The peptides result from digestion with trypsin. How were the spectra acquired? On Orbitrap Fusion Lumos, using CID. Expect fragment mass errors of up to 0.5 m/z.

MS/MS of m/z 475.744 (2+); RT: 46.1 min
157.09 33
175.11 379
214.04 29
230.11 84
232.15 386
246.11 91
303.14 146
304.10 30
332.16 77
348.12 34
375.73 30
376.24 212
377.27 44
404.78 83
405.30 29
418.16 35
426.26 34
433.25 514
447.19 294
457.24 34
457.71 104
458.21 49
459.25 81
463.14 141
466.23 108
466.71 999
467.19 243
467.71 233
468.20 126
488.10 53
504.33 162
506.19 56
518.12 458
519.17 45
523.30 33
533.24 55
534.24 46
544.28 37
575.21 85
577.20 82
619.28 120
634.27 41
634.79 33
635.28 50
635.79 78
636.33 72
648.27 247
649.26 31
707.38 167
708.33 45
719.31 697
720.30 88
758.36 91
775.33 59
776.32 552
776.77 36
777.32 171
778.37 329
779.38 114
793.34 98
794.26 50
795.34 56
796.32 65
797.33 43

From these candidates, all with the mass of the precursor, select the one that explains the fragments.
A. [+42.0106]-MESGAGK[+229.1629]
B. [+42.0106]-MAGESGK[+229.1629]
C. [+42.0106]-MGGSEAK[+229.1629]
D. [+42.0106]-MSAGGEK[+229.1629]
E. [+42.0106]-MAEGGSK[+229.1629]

(A)
b and y ions matched in the spectrum: 9 for A, 6 for B, 7 for C, 5 for D and 6 for E.

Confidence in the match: fairly high, 95%
Fragment ions: 466.71 is p-H2O^2, 433.25 is y(2), 518.12 is b(5), 447.19 is b(4), 648.27 is y(5), 376.24 is y(1), 504.33 is y(3), 303.14 is b(2), 575.21 is b(6), 519.17 is b(5)+i, 377.27 is y(1)+i, 544.28 is y(4)-NH3, 649.26 is y(5)+i